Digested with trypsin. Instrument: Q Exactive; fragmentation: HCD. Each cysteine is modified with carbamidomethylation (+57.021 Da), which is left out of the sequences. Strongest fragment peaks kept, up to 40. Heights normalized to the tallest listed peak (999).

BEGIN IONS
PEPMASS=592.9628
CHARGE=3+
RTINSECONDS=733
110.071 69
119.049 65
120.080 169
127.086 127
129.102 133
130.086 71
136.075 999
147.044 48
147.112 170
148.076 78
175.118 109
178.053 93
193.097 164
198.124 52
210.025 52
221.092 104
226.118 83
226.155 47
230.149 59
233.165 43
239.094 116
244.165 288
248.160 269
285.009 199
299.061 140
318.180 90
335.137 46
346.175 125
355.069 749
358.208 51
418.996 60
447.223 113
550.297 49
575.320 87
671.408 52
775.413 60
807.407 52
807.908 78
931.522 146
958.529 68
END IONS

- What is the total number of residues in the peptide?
  15 residues.

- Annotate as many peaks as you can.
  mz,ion
110.071,immonium H
129.102,y1-H2O
130.086,y1-NH3
136.075,immonium Y
147.112,y1
193.097,a2
221.092,b2
226.155,y2-H2O
244.165,y2
335.137,b3
358.208,y3
671.408,y6
775.413,y14-CH4SO++
807.407,y14++
807.908,y14++ 13C
931.522,y8

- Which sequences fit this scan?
  YGNLM[+15.9949]NHPYSLLNPK (almost certain, 99%)

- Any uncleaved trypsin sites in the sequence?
  There are none.

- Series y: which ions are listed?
  y1, y2, y3, y6, y8 and y14.

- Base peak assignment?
  m/z 136.075 is due to immonium Y, that is, the immonium ion of tyrosine.